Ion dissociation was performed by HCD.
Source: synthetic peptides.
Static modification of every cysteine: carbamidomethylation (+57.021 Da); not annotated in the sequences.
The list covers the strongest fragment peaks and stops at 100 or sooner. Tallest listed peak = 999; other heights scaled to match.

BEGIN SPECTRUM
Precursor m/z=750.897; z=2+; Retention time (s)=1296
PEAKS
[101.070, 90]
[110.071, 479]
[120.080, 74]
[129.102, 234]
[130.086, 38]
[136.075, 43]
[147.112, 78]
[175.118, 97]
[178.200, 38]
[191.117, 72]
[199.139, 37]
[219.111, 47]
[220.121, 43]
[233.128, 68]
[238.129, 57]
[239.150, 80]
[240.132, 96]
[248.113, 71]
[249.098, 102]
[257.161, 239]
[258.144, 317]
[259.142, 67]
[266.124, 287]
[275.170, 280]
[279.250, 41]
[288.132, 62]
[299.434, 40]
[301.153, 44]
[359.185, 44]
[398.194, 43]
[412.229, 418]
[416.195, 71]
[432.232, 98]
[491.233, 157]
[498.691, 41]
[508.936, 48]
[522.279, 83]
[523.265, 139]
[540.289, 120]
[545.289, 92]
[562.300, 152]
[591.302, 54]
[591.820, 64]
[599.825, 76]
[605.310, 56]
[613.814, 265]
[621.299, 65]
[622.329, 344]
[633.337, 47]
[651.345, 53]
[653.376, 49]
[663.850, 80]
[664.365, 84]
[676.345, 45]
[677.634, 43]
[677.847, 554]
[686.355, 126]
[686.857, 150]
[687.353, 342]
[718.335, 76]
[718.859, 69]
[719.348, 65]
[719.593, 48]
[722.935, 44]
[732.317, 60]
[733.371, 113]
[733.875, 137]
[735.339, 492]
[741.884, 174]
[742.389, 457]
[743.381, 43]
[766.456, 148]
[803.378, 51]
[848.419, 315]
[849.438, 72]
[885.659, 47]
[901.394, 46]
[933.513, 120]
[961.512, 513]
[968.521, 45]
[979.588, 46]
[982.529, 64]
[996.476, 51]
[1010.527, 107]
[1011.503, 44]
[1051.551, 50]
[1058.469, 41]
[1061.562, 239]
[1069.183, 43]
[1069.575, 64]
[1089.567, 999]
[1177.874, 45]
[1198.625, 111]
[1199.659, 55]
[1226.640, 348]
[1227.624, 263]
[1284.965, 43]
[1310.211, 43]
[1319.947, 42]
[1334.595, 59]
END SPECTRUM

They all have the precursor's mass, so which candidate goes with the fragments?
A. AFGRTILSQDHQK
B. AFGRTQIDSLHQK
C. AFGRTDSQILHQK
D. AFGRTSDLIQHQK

D

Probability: 99%
Annotated peaks: Imm-Q 101.070, Imm-H 110.071, Imm-F 120.080, y1-H2O+ 129.102, y1-NH3+ 130.086, y1+ 147.112, a2+ 191.117, b2+ 219.111, internal QH-CO 238.129, y2-H2O+ 257.161, y2-NH3+ 258.144, internal QH 266.124, y2+ 275.170, y3+ 412.229, b8-NH3++ 416.195, b4+ 432.232, y4-H2O+ 522.279, y4-NH3+ 523.265, y4+ 540.289, b10++ 545.289, b11-NH3++ 605.310, b11++ 613.814, y11-NH3++ 633.337, y5+ 653.376, b12++ 677.847, b7+ 735.339, parent-H2O++ 741.884, parent-NH3++ 742.389, y6+ 766.456, b8+ 848.419, a9+ 933.513, b9+ 961.512, y8+ 968.521, y9-H2O+ 1051.551, y9+ 1069.575, b10+ 1089.567, a11+ 1198.625, b11+ 1226.640